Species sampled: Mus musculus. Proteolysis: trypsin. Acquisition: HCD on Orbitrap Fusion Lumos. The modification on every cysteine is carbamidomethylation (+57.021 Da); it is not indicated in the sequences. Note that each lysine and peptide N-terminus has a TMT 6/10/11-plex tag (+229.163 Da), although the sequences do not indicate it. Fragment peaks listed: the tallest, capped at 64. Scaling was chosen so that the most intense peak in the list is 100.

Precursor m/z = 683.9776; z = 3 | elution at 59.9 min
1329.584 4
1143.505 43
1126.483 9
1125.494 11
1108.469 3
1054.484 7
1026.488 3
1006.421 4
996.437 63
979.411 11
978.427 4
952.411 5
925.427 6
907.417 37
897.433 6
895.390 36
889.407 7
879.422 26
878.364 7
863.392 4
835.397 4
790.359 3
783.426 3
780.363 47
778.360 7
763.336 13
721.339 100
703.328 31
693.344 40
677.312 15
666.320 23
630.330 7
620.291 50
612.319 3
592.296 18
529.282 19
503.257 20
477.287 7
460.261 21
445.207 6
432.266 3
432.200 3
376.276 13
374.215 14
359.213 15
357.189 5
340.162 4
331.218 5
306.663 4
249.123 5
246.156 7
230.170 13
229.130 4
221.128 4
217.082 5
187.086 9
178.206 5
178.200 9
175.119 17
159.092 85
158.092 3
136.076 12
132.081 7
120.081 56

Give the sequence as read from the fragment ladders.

From precursor m/z 683.9776 and charge 3+, the neutral mass comes to 2048.911 Da.

Series: y; read from: C-terminus; start: water plus a proton (19.018):
y1 175.119: +156.101 = R
y2 246.156: +71.037 = A
y3 374.215: +128.059 = Q
y4 503.257: +129.042 = E
y5 666.320: +163.063 = Y
y6 780.363: +114.043 = N
y7 895.390: +115.027 = D
y8 996.437: +101.047 = T
y9 1143.505: +147.068 = F
y10 1329.584: +186.079 = W
MH+ - last y ion: 720.33 = a gap, left open

b series | from N-terminus | start H+ (1.007):
b1 359.213: +358.206 = E with the terminal +229.16
b2 460.261: +101.048 = T
b3 620.291: +160.030 = C(+57.02)
b4 721.339: +101.048 = T
b5 907.417: +186.078 = W
b6 1054.484: +147.067 = F

Calculated mass 2048.910 Da; matched peptide ETCTWFTDNYEQAR.

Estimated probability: 0.99
Interpreted peaks: 120.08: imm(F), 136.08: imm(Y), 158.09: y1-NH3, 159.09: imm(W), 175.12: y1, 217.08: int TD, 221.13: int FT-CO, 229.13: y2-NH3, 230.17: tag ion, 246.16: y2, 249.12: int FT, 331.22: a1, 357.19: y3-NH3, 359.21: b1, 374.22: y3, 432.27: a2, 460.26: b2, 503.26: y4, 592.30: a3, 620.29: b3, 666.32: y5, 693.34: a4, 703.33: b4-H2O, 721.34: b4, 763.34: y6-NH3, 780.36: y6, 878.36: y7-NH3, 879.42: a5, 889.41: b5-H2O, 895.39: y7, 907.42: b5, 978.43: y8-H2O, 979.41: y8-NH3, 996.44: y8, 1026.49: a6, 1054.48: b6, 1125.49: y9-H2O, 1126.48: y9-NH3, 1143.51: y9, 1329.58: y10